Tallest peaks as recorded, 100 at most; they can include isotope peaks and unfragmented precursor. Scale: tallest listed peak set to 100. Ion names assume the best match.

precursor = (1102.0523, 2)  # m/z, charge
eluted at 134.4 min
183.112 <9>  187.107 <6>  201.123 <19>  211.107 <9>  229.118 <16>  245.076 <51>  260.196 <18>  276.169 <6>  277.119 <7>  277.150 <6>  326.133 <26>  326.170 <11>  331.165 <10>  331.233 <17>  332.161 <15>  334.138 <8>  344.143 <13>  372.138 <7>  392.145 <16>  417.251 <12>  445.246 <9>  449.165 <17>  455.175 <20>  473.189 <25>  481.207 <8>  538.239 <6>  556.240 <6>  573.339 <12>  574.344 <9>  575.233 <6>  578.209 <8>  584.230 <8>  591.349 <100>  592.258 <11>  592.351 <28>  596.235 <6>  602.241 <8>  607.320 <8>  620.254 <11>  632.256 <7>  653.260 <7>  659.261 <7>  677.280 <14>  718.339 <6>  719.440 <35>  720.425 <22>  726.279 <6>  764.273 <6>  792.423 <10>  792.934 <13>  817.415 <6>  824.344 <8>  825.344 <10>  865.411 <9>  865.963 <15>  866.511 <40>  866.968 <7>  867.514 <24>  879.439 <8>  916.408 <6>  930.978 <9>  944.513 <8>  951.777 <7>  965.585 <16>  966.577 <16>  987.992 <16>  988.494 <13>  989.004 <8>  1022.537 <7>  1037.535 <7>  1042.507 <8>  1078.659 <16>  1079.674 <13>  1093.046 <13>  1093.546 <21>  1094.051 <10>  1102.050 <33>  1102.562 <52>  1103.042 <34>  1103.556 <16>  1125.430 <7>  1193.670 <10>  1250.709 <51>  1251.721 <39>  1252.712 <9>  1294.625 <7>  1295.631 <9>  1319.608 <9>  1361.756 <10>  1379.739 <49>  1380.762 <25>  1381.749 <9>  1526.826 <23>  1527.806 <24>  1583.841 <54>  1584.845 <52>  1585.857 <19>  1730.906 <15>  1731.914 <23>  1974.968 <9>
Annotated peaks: 260.196 (y2) | 331.233 (y3) | 591.349 (y5) | 719.440 (y6) | 866.511 (y7) | 965.585 (y8) | 1078.659 (y9) | 1193.670 (y10) | 1250.709 (y11) | 1379.739 (y12) | 1526.826 (y13) | 1583.841 (y14) | 792.423 (y14²⁺) | 1730.906 (y15) | 865.963 (y15²⁺) | 1974.968 (y17) | 987.992 (y17²⁺) | 1037.535 (y18²⁺) | 229.118 (b2) | 344.143 (b3) | 473.189 (b4) | 620.254 (b5) | 677.280 (b6) | 824.344 (b7) | 1125.430 (b10) | 1361.756 (y12-H2O) | 211.107 (b2-H2O) | 326.133 (b3-H2O) | 455.175 (b4-H2O) | 602.241 (b5-H2O) | 659.261 (b6-H2O) | 201.123 (a2) | 592.258 (a5) | 1093.046 (parent-H2O²⁺) | 1093.546 (parent-NH3²⁺) | 1102.050 (parent²⁺) | 245.076 (DE internal) | 276.169 (FK internal) | 277.119 (EF internal) | 332.161 (PYA internal) | 334.138 (EFG internal) | 392.145 (DEF internal) | 445.246 (PYAI internal) | 449.165 (DEFG internal) | 481.207 (EFGF internal) | 592.351 (y5+i) | 867.514 (y7+i) | 988.494 (y17²⁺+i) | 989.004 (y17²⁺+2i) | 1094.051 (parent-NH3²⁺+i) | 1102.562 (parent²⁺+i) | 1251.721 (y11+i) | 1584.845 (y14+i) | 1585.857 (y14+2i) | 1731.914 (y15+i)
Candidate: EVDEFGFEGDLVFKPYAIK
Est. probability: 99%
Lower-ranked matches: none in contention
Mods: none
Formula: C105H151N21O31
Monoisotopic mass: 2202.0885 Da
Precursor error: +0.7 ppm
Intensity explained: 72%
Bond coverage: 16 of 18
From protein: Sulfur oxidation protein SoxB (soxB, O67671)
Residues: 207-225
Stretches of unproven order: P15-Y16, I18-K19

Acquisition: The sample material stems from Aquifex aeolicus. Conditions of this sample: strain: VF5; material: cells; medium: SME mineral medium with H2/CO2 and thiosulfate; time: late exponential phase; extract: soluble fraction. Peptides were generated by digestion with trypsin. Fragmentation by HCD; spectra measured on Q Exactive.